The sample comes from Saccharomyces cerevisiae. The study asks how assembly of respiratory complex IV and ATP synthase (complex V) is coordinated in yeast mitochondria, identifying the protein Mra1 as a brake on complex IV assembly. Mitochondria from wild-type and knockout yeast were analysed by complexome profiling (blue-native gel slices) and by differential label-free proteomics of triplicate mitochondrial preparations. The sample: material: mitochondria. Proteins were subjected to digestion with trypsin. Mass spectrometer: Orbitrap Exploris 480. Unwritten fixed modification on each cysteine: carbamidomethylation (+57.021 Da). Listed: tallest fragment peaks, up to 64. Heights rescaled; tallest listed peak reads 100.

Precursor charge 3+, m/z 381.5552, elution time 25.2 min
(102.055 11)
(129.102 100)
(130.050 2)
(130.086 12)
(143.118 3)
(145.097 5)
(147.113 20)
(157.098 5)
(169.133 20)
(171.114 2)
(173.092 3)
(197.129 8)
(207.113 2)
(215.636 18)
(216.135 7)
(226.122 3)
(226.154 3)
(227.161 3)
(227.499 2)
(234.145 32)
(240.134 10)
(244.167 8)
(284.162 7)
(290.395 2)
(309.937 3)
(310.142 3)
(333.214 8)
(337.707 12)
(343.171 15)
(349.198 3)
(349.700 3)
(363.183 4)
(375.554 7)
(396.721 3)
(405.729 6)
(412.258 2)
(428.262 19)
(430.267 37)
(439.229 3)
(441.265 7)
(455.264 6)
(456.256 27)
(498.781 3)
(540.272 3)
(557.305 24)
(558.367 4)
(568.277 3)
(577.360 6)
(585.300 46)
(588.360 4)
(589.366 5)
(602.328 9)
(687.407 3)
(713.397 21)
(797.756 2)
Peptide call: REGLEKPVSK
Match confidence: 99%
Monoisotopic mass: 1141.6455 Da; Precursor error: -1.5 ppm; Backbone bonds with an ion: 7 of 9; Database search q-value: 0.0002; Taxon: Saccharomyces cerevisiae; Order not shown by the fragments: R1-G3
Fragment ions:
102.055,imm(E)
129.102,y1-H2O
130.086,y1-NH3
143.118,internal-GL-CO
147.113,y1
169.133,internal-PV-CO
171.114,internal-GL
197.129,internal-PV
215.636,y4 2+
216.135,y2-H2O
226.154,internal-KP
234.145,y2
284.162,internal-PVS
333.214,y3
343.171,b3
375.554,prec-H2O 3+
396.721,b7-H2O 2+
405.729,b7 2+
412.258,y4-H2O
428.262,a4
430.267,y4
439.229,b4-NH3
455.264,b8 2+
456.256,b4
498.781,b9 2+
557.305,a5
558.367,y5
568.277,b5-NH3
585.300,b5
687.407,y6
713.397,b6